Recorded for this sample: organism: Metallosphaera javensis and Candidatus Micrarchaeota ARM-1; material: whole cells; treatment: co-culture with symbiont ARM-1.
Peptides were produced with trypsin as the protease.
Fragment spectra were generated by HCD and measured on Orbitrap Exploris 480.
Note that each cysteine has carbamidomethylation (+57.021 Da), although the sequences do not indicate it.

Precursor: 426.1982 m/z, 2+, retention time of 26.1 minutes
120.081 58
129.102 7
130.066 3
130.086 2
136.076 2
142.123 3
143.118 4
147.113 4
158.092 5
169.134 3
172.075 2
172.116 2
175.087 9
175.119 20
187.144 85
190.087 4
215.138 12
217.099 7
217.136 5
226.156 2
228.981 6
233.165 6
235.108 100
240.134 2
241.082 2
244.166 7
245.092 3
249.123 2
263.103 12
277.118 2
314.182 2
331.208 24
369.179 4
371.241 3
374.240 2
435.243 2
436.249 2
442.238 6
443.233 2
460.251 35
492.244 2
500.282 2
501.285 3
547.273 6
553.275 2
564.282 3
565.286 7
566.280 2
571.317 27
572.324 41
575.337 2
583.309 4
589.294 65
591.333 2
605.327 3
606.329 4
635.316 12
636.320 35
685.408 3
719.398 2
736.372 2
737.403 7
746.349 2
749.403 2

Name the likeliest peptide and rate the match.
DFEEGVR (prob. 99%)

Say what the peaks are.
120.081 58 immonium F
129.102 7 n/a
130.066 3 n/a
130.086 2 n/a
136.076 2 n/a
142.123 3 n/a
143.118 4 n/a
147.113 4 n/a
158.092 5 y1-NH3
169.134 3 n/a
172.075 2 n/a
172.116 2 n/a
175.087 9 n/a
175.119 20 y1
187.144 85 n/a
190.087 4 n/a
215.138 12 n/a
217.099 7 n/a
217.136 5 n/a
226.156 2 n/a
228.981 6 n/a
233.165 6 n/a
235.108 100 a2
240.134 2 n/a
241.082 2 n/a
244.166 7 n/a
245.092 3 b2-H2O
249.123 2 FE-CO internal
263.103 12 b2
277.118 2 FE internal
314.182 2 y3-NH3
331.208 24 y3
369.179 4 n/a
371.241 3 n/a
374.240 2 n/a
435.243 2 n/a
436.249 2 n/a
442.238 6 y4-H2O
443.233 2 n/a
460.251 35 y4
492.244 2 n/a
500.282 2 n/a
501.285 3 n/a
547.273 6 n/a
553.275 2 n/a
564.282 3 n/a
565.286 7 n/a
566.280 2 n/a
571.317 27 n/a
572.324 41 n/a
575.337 2 n/a
583.309 4 n/a
589.294 65 y5
591.333 2 n/a
605.327 3 n/a
606.329 4 n/a
635.316 12 n/a
636.320 35 n/a
685.408 3 n/a
719.398 2 n/a
736.372 2 n/a
737.403 7 n/a
746.349 2 n/a
749.403 2 n/a

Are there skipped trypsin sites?
No, none.

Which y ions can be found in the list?
y1, y3, y4 and y5.